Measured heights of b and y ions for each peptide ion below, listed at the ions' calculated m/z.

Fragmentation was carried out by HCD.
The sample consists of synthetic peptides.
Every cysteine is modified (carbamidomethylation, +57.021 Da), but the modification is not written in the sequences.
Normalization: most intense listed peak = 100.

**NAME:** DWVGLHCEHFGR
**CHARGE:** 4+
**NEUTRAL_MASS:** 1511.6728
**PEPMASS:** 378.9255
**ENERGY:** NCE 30
- {379.209, 100} (y3+)
- {471.704, 31} (y7++)
- {556.756, 16} (y9++)
- {805.341, 15} (y6+)
- {314.805, 13} (y7+++)
- {371.507, 12} (y9+++)
- {175.119, 11} (y1+)
- {403.174, 8} (y6++)
- {232.140, 7} (y2+)
- {516.268, 7} (y4+)
- {404.529, 5} (y10+++)
- {645.310, 5} (y5+)
- {258.638, 3} (y4++)
- {302.114, 3} (b2+)
- {352.500, 3} (y8+++)
- {528.246, 2} (y8++)
- {942.400, 2} (y7+)
//

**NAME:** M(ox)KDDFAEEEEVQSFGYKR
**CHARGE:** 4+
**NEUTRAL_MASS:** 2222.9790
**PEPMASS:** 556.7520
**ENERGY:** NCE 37
- {757.399, 100} (y6+)
- {885.458, 68} (y7+)
- {523.299, 55} (y4+)
- {670.367, 44} (y5+)
- {653.260, 38} (b5+)
- {175.119, 35} (y1+)
- {724.297, 26} (b6+)
- {506.192, 23} (b4+)
- {984.526, 22} (y8+)
- {492.767, 21} (y8++)
- {557.288, 17} (y9++)
- {443.233, 16} (y7++)
- {379.203, 15} (y6++)
- {303.214, 12} (y2+)
- {621.809, 11} (y10++)
- {853.340, 10} (b7+)
- {466.277, 9} (y3+)
- {276.138, 8} (b2+)
- {686.331, 8} (y11++)
- {1113.569, 8} (y9+)
- {391.165, 7} (b3+)
- {335.687, 5} (y5++)
- {750.852, 5} (y12++)
- {1242.611, 4} (y10+)
- {262.153, 3} (y4++)
- {362.652, 3} (b6++)
- {253.599, 2} (b4++)
- {327.134, 2} (b5++)
- {982.382, 2} (b8+)
- {786.370, 1} (y13++)
//

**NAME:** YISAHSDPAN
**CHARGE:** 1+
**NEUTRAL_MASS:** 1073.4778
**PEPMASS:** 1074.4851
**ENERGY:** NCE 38
- {277.155, 100} (b2+)
- {301.151, 74} (y3+)
- {364.187, 61} (b3+)
- {572.283, 42} (b5+)
- {774.342, 38} (b7+)
- {640.269, 33} (y6+)
- {659.315, 24} (b6+)
- {416.178, 16} (y4+)
//

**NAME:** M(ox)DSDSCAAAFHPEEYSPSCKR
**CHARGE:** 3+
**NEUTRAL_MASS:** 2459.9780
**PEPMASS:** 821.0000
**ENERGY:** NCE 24
- {1099.965, 100} (y19++)
- {955.420, 74} (y16++)
- {998.936, 74} (y17++)
- {1056.449, 74} (y18++)
- {263.070, 63} (b2+)
- {875.404, 63} (y15++)
- {804.367, 58} (y13++)
- {839.886, 53} (y14++)
- {626.785, 42} (y10++)
- {1252.563, 32} (y10+)
- {695.314, 26} (y11++)
- {350.102, 21} (b3+)
- {465.129, 21} (b4+)
- {1157.479, 21} (y20++)
- {768.849, 16} (y12++)
- {552.161, 11} (b5+)
- {647.329, 11} (y5+)
- {854.266, 11} (b8+)
- {175.119, 5} (y1+)
- {605.219, 5} (b11++)
- {734.361, 5} (y6+)
- {783.228, 5} (b7+)
- {897.425, 5} (y7+)
- {1209.430, 5} (b11+)
//

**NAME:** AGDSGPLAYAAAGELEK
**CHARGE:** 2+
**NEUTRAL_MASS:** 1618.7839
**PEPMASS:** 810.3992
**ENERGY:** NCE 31
- {951.478, 100} (y9+)
- {1022.515, 67} (y10+)
- {788.415, 56} (y8+)
- {717.378, 39} (y7+)
- {1232.652, 32} (y12+)
- {575.304, 26} (y5+)
- {646.341, 26} (y6+)
- {616.830, 18} (y12++)
- {389.239, 15} (y3+)
- {1289.674, 15} (y13+)
- {244.093, 13} (b3+)
- {1135.599, 13} (y11+)
- {388.146, 12} (b5+)
- {669.320, 11} (b8+)
- {598.283, 10} (b7+)
- {276.155, 8} (y2+)
- {147.113, 6} (y1+)
- {331.125, 6} (b4+)
- {129.066, 5} (b2+)
- {518.282, 4} (y4+)
- {485.199, 3} (b6+)
- {832.384, 3} (b9+)
- {903.421, 3} (b10+)
- {1376.706, 3} (y14+)
- {645.340, 1} (y13++)
- {974.458, 1} (b11+)
//